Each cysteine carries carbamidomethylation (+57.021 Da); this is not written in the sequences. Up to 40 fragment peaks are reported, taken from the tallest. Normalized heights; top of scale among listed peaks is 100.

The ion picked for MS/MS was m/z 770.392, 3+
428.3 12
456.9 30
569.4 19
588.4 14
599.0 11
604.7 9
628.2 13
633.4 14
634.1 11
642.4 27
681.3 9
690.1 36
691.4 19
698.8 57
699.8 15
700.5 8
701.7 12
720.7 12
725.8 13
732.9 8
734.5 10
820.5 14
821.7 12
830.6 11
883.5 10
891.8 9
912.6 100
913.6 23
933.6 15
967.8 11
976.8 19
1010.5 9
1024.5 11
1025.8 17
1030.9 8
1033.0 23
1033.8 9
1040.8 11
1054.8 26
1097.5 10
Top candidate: no peptide assigned

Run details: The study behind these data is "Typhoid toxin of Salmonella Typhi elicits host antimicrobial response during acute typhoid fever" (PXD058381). The sample comes from Homo sapiens. Experimental condition: material: blood plasma, immunodepleted of 14 abundant proteins. Peptides were generated by digestion with trypsin. Fragmentation: CID; instrument: LTQ Orbitrap Elite. Fragment m/z values are accurate only to about 0.5.